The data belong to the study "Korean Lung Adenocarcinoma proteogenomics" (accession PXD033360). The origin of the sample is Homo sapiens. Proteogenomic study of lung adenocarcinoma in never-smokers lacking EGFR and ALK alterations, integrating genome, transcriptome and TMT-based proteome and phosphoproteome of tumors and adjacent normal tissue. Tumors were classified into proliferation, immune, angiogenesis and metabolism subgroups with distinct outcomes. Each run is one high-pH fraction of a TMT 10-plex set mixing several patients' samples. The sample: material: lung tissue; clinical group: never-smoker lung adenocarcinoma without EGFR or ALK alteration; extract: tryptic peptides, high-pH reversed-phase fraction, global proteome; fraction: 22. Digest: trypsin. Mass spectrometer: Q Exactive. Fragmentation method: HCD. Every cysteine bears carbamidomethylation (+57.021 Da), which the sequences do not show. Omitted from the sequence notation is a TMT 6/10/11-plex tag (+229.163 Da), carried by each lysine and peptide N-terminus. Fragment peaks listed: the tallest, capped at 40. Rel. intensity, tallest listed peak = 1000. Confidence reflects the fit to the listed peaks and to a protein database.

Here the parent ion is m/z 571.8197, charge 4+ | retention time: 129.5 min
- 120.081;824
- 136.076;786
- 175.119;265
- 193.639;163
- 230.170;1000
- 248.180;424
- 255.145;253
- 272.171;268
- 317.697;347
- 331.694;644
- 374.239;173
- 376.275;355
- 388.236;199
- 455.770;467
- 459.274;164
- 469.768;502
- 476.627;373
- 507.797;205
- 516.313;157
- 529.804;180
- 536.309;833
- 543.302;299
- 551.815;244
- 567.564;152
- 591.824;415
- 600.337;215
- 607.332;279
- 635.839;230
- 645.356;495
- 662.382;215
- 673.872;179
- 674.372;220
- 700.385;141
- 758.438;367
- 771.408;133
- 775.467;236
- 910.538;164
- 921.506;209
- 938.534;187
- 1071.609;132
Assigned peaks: F immonium = 120.081 | Y immonium = 136.076 | y(1) = 175.119 | b(1)++ = 193.639 | cleaved tag = 230.170 | y(2)-NH3 = 255.145 | y(2) = 272.171 | b(3)++ = 331.694 | b(4)++ = 388.236 | y(6)++ = 459.274 | b(5)++ = 469.768 | y(7)++ = 507.797 | b(2)-NH3 = 516.313 | y(8)++ = 536.309 | b(6)++ = 543.302 | prec-NH3++++ = 567.564 | y(9)-NH3++ = 591.824 | y(9)++ = 600.337 | b(7)++ = 607.332 | b(8)++ = 635.839 | b(3)-NH3 = 645.356 | b(3) = 662.382 | y(10)++ = 673.872 | y(10)++ M+1 = 674.372 | b(4)-NH3 = 758.438 | b(4) = 775.467 | a(5) = 910.538 | b(5)-NH3 = 921.506 | b(5) = 938.534 | y(8) = 1071.609
Likeliest peptide: RFELYFQGPSSNKPR
Reliability: high
Molecular formula: C99[13C]8H164N26[15N]2O27; Calculated monoisotopic mass: 2283.2530 Da; Explained intensity: 78%; Bond coverage: 10 of 14; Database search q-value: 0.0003; Protein: DNA replication licensing factor MCM7 (MCM7, P33993); Protein's organism: Homo sapiens; Measured neutral mass: 2283.250 Da